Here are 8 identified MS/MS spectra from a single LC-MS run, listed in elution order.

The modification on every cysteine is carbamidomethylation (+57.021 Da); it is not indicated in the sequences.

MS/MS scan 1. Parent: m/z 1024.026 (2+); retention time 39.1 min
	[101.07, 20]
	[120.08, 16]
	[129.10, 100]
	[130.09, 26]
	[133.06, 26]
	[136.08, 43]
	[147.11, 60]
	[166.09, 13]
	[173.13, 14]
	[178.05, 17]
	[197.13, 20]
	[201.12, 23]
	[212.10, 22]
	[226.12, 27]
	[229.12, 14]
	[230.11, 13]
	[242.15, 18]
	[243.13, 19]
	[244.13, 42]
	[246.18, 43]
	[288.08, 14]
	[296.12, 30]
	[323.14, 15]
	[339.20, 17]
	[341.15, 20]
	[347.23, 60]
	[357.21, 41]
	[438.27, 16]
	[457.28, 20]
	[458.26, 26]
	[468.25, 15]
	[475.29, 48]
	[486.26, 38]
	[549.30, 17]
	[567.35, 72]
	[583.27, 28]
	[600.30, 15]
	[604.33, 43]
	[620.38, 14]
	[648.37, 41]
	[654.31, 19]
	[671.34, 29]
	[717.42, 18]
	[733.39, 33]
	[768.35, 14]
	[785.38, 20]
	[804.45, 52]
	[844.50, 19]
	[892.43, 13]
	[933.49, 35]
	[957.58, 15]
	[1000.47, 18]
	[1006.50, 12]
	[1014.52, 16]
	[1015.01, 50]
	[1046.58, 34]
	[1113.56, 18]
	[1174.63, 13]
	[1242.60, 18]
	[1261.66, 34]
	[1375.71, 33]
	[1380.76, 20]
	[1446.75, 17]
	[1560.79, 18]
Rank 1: KDLENANSQLESLEQTVK picked at isotope +1
Certainty: near certain, 99%
Peak labels:
101.07 imm. Q
129.10 y1-H2O
130.09 y1-NH3
147.11 y1
173.13 SL-CO internal
201.12 SL internal
212.10 QT-H2O internal
226.12 b2-H2O
229.12 DL internal
230.11 QT internal
242.15 QL internal
243.13 LE internal
244.13 b2
246.18 y2
339.20 b3-H2O
347.23 y3
357.21 b3
457.28 y4-H2O
458.26 y4-NH3
468.25 b4-H2O
475.29 y4
486.26 b4
583.27 b5-NH3
600.30 b5
604.33 y5
654.31 b6-NH3
671.34 b6
717.42 y6
768.35 b7-NH3
785.38 b7
804.45 y7
892.43 b16-NH3++
933.49 y8
1000.47 b9
1014.52 precursor-H2O++
1015.01 precursor-NH3++
1046.58 y9
1113.56 b10
1174.63 y10
1242.60 b11
1261.66 y11
1375.71 y12
1446.75 y13
1560.79 y14

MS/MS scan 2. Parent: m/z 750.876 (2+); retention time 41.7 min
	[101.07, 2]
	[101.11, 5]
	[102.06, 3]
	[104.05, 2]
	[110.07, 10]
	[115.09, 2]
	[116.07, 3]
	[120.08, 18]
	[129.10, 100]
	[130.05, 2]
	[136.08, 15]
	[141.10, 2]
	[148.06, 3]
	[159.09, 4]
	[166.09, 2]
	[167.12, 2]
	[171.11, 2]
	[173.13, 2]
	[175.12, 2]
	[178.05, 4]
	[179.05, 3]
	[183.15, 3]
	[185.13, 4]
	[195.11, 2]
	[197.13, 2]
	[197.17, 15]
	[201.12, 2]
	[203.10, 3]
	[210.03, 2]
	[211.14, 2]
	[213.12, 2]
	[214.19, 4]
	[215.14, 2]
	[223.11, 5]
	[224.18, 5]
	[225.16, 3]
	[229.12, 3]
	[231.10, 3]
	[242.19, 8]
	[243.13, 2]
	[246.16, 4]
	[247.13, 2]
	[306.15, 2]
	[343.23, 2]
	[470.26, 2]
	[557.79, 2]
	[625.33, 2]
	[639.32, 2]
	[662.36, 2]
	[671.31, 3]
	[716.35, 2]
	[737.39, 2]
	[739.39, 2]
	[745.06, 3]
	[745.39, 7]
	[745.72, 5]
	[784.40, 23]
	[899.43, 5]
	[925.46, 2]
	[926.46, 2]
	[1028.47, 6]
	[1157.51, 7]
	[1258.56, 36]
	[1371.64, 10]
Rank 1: KITEEDLREYFG picked at isotope +1
Certainty: near certain, 99%
Peak labels:
101.11 a1
102.06 imm. E
120.08 imm. F
136.08 imm. Y
197.13 IT-H2O internal
201.12 DL-CO internal
203.10 TE-CO internal
214.19 a2
215.14 IT internal
223.11 y2
224.18 b2-H2O
225.16 b2-NH3
229.12 DL internal
231.10 TE internal
242.19 b2
343.23 b3
557.79 b9++
639.32 b10++
671.31 y5
716.35 b6
784.40 y6
899.43 y7
1028.47 y8
1157.51 y9
1258.56 y10
1371.64 y11

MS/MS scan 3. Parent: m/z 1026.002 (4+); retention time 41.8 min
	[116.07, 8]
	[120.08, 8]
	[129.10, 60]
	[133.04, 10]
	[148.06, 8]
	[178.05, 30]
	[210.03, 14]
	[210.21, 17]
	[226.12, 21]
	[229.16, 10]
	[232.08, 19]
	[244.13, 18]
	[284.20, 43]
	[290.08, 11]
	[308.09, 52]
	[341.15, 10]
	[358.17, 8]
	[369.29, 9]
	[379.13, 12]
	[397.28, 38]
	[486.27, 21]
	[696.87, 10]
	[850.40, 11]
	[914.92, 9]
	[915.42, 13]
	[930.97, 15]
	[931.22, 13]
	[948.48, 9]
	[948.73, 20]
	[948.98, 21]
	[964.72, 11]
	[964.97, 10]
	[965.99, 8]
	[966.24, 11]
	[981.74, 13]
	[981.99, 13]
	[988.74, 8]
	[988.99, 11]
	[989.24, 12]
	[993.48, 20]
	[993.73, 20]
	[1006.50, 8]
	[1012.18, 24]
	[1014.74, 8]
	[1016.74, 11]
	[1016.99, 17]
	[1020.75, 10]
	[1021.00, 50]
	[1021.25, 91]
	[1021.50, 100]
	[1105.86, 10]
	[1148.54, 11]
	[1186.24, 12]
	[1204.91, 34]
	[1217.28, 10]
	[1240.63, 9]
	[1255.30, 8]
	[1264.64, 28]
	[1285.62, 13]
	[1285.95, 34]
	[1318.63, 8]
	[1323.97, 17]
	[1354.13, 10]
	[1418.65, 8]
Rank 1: KDNKGLQSRVHELETYLEEERRAHDATQSNLAACE picked at isotope +3
Certainty: very likely, 85%
Peak labels:
133.04 imm. C(cam)
148.06 y1
226.12 b2-H2O
244.13 b2
290.08 y2-H2O
308.09 y2
341.15 b3-NH3
358.17 b3
379.13 y3
486.27 b4
696.87 b12++
850.40 y15++
914.92 y16++
915.42 y16++ isotope
1012.18 b25+++
1020.75 precursor-H2O++++
1021.00 precursor-NH3++++
1021.25 precursor-NH3++++ isotope
1021.50 precursor-NH3++++ 2nd isotope
1204.91 y31+++
1240.63 b32+++
1285.62 y33+++
1285.95 y33+++ isotope
1323.97 y34+++

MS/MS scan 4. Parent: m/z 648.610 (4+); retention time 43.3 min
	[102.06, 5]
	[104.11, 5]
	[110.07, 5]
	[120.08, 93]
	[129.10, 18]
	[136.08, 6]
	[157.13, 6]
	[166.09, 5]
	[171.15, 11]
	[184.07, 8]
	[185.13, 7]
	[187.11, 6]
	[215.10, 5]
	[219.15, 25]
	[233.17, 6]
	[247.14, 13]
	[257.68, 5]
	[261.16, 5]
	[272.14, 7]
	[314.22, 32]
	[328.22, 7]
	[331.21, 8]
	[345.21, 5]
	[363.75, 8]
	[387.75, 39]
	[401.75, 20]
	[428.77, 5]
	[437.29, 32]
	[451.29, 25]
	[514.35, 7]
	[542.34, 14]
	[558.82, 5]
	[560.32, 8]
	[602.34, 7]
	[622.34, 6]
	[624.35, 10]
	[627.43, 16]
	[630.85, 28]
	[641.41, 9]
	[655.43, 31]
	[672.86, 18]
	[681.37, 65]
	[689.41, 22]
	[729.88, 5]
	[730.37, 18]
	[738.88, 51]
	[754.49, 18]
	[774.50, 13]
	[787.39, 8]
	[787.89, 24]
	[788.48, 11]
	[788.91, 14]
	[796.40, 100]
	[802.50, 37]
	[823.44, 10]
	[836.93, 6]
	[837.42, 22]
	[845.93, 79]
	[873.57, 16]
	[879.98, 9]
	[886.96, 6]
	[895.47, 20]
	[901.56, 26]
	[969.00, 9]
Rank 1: KRGSLIFVVDDTGSMGRVITAVRN
Certainty: very likely, 90%
Peak labels:
120.08 imm. F
187.11 VD-CO internal
215.10 VD internal
219.15 b6+++
233.17 IF-CO internal
247.14 FV internal
261.16 IF internal
272.14 y2-NH3
328.22 b6++
401.75 b7++
451.29 b8++
514.35 a5
542.34 b5
558.82 y10++
560.32 y5
602.34 y11++
622.34 y12-NH3++
627.43 a6
630.85 y12++
655.43 b6
672.86 y13-NH3++
681.37 y13++
729.88 b14-NH3++
730.37 y14-NH3++
738.88 y14++
774.50 a7
787.39 y15-H2O++
787.89 y15-NH3++
796.40 y15++
802.50 b7
836.93 y16-H2O++
837.42 y16-NH3++
845.93 y16++
873.57 a8
886.96 y17-NH3++
895.47 y17++
901.56 b8
969.00 y18++

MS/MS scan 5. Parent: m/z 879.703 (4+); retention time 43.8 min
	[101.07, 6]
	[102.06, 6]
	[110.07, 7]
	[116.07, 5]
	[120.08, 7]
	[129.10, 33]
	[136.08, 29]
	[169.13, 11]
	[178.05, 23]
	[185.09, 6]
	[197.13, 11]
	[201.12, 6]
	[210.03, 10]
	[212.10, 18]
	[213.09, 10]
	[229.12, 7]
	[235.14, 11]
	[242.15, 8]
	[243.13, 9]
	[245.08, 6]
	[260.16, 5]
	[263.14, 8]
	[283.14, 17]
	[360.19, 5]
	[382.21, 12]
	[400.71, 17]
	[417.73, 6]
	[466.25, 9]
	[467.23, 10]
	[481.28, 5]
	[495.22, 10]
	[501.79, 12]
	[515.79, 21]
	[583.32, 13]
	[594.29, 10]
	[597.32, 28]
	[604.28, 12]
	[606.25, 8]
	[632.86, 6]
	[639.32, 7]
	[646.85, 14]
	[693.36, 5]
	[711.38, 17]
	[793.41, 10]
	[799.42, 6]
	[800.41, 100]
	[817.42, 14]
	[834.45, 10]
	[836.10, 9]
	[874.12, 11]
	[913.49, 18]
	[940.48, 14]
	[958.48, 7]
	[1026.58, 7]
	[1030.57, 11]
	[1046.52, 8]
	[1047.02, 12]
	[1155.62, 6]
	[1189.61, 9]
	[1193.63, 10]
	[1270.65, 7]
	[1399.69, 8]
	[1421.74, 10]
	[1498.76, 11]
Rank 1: KGVTREYPVYVEPDPNAVVEDEIIPVHREY picked at isotope +3
Certainty: near certain, 99%
Peak labels:
102.06 imm. E
110.07 imm. H
136.08 imm. Y
169.13 PV-CO internal
185.09 PD-CO internal
197.13 PV internal
201.12 VT internal
212.10 PN internal
213.09 PD internal
229.12 VE internal
235.14 VY-CO internal
243.13 EI internal
245.08 ED internal
263.14 VY internal
283.14 PNA internal
360.19 YPV internal
382.21 PNAV internal
400.71 y6++
417.73 b7++
466.25 b8++
467.23 y3
481.28 PNAVV internal
495.22 PDPNA internal
515.79 b9++
594.29 PDPNAV internal
597.32 b10++
604.28 y4
639.32 b17+++
646.85 b11++
711.38 b12++
799.42 y13++
800.41 y6
817.42 b14++
834.45 b7
913.49 y7
940.48 y16++
958.48 b17++
1026.58 y8
1030.57 b9
1046.52 y18++
1047.02 y18++ isotope
1155.62 y9
1193.63 b10
1270.65 y10
1399.69 y11
1421.74 b12
1498.76 y12

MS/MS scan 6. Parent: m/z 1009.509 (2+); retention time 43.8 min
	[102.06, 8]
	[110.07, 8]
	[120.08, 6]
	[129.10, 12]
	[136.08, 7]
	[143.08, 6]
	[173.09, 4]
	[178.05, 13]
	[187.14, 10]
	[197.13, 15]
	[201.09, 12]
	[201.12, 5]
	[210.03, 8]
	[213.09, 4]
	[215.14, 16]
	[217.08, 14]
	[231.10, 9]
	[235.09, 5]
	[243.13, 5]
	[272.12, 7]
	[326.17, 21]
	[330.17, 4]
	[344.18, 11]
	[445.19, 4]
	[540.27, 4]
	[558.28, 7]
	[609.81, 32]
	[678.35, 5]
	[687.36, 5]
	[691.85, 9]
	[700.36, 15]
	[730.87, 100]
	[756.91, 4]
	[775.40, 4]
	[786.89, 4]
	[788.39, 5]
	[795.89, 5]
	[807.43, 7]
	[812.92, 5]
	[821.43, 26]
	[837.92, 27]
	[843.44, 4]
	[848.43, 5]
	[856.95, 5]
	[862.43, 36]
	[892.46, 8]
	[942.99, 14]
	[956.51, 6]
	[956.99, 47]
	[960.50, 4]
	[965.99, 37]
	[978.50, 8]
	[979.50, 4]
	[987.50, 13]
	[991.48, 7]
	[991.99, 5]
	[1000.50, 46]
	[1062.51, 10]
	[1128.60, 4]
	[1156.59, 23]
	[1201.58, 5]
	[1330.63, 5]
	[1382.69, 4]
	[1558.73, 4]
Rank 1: ITEVDLERAESRLEAAES
Certainty: near certain, 99%
Peak labels:
102.06 imm. E
143.08 AA internal
173.09 AE-CO internal
187.14 a2
197.13 b2-H2O
201.09 AE internal
213.09 TE-H2O internal
215.14 b2
217.08 y2-H2O
231.10 TE internal
235.09 y2
243.13 LE internal
272.12 EAA internal
326.17 b3-H2O
330.17 TEV internal
344.18 b3
445.19 TEVD internal
540.27 b5-H2O
558.28 b5
609.81 y11++
691.85 b12-NH3++
700.36 b12++
730.87 y13++
756.91 b13++
775.40 y7
788.39 y14++
812.92 b14-NH3++
821.43 b14++
837.92 y15++
848.43 b15-NH3++
856.95 b15++
862.43 y8
892.46 b16++
956.51 b8
956.99 b17++
991.48 y9
1000.50 precursor-H2O++
1062.51 y10
1128.60 a10
1156.59 b10
1201.58 y11-NH3
1330.63 y12-NH3
1382.69 b12-NH3
1558.73 y14-NH3

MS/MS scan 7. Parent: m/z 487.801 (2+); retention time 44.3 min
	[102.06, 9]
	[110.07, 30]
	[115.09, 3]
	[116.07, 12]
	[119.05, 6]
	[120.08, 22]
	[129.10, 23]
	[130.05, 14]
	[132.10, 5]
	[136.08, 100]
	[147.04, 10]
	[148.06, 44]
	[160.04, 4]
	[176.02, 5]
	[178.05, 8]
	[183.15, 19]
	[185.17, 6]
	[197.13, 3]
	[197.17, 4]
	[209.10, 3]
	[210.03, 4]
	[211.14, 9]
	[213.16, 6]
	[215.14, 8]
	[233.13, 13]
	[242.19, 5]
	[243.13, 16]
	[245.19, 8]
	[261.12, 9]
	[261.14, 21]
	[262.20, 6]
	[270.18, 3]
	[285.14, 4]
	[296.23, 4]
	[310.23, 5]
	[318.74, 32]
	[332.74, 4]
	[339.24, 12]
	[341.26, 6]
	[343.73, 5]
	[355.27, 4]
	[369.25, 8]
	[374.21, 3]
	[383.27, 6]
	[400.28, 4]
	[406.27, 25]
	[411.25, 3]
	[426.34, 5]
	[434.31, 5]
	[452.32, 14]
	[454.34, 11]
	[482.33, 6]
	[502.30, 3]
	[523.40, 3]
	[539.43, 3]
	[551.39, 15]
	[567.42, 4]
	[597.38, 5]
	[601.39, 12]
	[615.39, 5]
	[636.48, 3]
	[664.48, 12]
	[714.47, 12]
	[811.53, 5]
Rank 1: YPIKLVLE
Certainty: near certain, 99%
Peak labels:
102.06 imm. E
130.05 y1-H2O
136.08 imm. Y
148.06 y1
183.15 PI-CO internal
185.17 LV-CO internal
211.14 PI internal
213.16 LV internal
233.13 a2
242.19 IK internal
243.13 y2-H2O
261.12 b2
261.14 y2
339.24 PIK internal
341.26 KLV internal
355.27 IKL internal
374.21 b3
406.27 y7++
452.32 PIKL internal
454.34 IKLV internal
502.30 b4
551.39 PIKLV internal
597.38 b5-H2O
601.39 y5
615.39 b5
664.48 PIKLVL internal
811.53 y7

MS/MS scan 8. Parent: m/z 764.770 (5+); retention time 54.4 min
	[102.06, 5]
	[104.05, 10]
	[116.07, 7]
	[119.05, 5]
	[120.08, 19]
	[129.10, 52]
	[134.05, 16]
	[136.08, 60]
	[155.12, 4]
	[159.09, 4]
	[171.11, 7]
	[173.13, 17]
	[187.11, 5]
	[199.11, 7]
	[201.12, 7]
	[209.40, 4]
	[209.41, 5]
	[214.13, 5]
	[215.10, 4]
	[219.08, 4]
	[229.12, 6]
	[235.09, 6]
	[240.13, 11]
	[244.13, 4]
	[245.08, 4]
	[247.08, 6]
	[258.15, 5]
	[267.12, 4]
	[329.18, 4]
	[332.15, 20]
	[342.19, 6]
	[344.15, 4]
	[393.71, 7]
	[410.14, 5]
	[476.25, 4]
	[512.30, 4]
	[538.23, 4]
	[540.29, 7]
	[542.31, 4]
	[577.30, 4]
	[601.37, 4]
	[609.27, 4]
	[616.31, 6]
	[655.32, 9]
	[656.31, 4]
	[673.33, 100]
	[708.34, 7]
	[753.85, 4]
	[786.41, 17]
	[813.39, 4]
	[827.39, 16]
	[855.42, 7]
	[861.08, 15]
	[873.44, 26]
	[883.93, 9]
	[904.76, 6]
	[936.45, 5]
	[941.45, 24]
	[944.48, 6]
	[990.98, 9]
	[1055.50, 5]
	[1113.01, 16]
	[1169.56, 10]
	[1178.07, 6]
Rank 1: KEAFTMIDQNRDGFIDVEDLKDMYASLGRQPTD picked at isotope +1
Certainty: near certain, 99%
Peak labels:
102.06 imm. E
104.05 imm. M
120.08 imm. F
134.05 y1
136.08 imm. Y
171.11 LG internal
173.13 SL-CO internal
187.11 DV-CO internal
199.11 PT internal
201.12 SL internal
214.13 GR internal
215.10 DV internal
219.08 DM-CO internal
229.12 ID internal
235.09 y2
240.13 b2-H2O
244.13 KD internal
245.08 ED internal
247.08 DM internal
258.15 b2
329.18 b3
332.15 y3
342.19 GRQ internal
344.15 DVE internal
393.71 y7++
410.14 DMY internal
476.25 b4
538.23 KDMY internal
577.30 b5
616.31 y5
655.32 y6-H2O
656.31 y6-NH3
673.33 y6
708.34 b6
753.85 b13++
786.41 y7
827.39 b14++
861.08 b22+++
873.44 y8
883.93 b15++
904.76 b23+++
936.45 b8
941.45 b16++
944.48 y9
990.98 b17++
1055.50 b18++
1113.01 b19++
1169.56 b20++

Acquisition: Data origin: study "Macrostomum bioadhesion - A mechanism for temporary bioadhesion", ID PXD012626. The sample under study is from Macrostomum lignano. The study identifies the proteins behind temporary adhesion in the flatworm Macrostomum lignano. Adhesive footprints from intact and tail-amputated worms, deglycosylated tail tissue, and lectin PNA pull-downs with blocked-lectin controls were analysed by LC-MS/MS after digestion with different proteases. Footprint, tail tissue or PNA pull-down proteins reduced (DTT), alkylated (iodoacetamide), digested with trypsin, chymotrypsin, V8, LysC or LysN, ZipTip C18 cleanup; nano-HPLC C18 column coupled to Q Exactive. Experimental condition: strain: DV1; material: tail tissue; extract: deglycosylated. The proteins had been digested by Lys-N. The instrument was Q Exactive, and the fragmentation method was HCD.